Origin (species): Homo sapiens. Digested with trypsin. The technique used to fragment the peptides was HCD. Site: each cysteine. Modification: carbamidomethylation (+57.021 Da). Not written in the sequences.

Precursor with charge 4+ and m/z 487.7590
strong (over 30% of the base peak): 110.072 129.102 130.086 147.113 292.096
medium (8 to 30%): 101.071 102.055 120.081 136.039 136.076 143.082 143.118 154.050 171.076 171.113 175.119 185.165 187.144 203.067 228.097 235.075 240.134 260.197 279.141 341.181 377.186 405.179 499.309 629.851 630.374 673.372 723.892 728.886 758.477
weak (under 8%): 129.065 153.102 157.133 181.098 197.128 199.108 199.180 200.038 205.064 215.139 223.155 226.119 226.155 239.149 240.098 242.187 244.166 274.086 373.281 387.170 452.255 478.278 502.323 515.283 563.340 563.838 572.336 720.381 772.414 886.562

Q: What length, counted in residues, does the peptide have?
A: Length: 17 residues.

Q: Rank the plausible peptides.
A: SM(ox)GLPTSDEQKKQEILK - confident, 99%

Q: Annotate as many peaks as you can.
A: 147.113 -> y1 | 260.197 -> y2 | 373.281 -> y3 | 187.144 -> y3 2+ | 502.323 -> y4 | 758.477 -> y6 | 886.562 -> y7 | 572.336 -> y9 2+ | 629.851 -> y10 2+ | 673.372 -> y11 2+ | 723.892 -> y12 2+ | 772.414 -> y13 2+ | 515.283 -> y13 3+ | 235.075 -> b2 | 292.096 -> b3 | 405.179 -> b4 | 129.102 -> y1-H2O | 130.086 -> y1-NH3 | 242.187 -> y2-H2O | 499.309 -> y8-NH3 2+ | 563.340 -> y9-H2O 2+ | 171.076 -> b2-CH4SO | 228.097 -> b3-CH4SO | 274.086 -> b3-H2O | 341.181 -> b4-CH4SO | 387.170 -> b4-H2O | 377.186 -> a4 | 101.071 -> imm Q | 102.055 -> imm E | 563.838 -> y9-H2O 2+ isotope